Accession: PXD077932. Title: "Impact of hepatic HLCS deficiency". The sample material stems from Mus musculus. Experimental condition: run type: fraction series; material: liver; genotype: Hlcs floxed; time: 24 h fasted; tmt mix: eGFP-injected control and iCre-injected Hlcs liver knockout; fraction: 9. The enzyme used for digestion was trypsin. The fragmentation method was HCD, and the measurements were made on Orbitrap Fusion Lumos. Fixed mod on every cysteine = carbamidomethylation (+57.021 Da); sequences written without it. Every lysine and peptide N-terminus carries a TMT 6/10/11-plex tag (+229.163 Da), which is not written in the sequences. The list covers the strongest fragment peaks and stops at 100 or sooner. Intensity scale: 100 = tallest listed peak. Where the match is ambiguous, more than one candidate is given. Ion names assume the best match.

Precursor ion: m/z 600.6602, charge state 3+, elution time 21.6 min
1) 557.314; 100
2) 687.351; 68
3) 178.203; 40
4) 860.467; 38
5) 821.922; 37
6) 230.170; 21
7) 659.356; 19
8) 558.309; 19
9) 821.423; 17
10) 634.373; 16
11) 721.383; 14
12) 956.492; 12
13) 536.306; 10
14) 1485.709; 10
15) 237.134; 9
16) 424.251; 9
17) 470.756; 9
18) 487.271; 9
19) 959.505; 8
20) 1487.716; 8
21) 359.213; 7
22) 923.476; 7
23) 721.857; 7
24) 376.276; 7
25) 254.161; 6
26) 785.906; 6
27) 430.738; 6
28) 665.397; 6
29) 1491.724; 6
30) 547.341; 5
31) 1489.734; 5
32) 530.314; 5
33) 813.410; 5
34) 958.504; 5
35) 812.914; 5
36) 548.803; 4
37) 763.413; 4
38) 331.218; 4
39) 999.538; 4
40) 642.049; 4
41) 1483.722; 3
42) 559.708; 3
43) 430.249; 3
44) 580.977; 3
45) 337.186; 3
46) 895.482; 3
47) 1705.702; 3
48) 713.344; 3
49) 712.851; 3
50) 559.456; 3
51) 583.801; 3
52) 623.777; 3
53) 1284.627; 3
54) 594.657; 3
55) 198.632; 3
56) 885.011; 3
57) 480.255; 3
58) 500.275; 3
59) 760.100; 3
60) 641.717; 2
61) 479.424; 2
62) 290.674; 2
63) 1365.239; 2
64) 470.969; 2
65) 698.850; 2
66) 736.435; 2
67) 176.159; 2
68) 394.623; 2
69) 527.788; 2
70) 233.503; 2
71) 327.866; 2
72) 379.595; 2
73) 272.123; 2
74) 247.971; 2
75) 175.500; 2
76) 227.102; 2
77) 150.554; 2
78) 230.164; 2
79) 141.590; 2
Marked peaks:
- 557.314: y8++
- 687.351: b5
- 860.467: y6
- 230.170: cleaved tag
- 659.356: a5
- 558.309: b4
- 634.373: y4
- 721.383: y12++
- 470.756: b7++
- 487.271: b3
- 359.213: b1
- 923.476: b7-NH3
- 376.276: y1
- 254.161: internal-PR
- 430.738: y6++
- 547.341: y3
- 530.314: y3-NH3
- 548.803: y8-NH3++
- 763.413: y5
- 331.218: a1
- 999.538: y7-NH3
- 430.249: b2
- 712.851: b12++
- 583.801: b9++
- 594.657: parent-H2O+++
- 480.255: internal-EPRP
- 500.275: y7-NH3++
- 227.102: internal-EP
Sequence: EAGAEPRPESGNK
ID confidence: confident
Modifications: only the fixed ones
Elemental formula: C70[13C]8H128N20[15N]2O26
Calculated monoisotopic mass: 1798.9579 Da
Bond coverage: 10 of 12
Precursor neutral mass: 1798.959 Da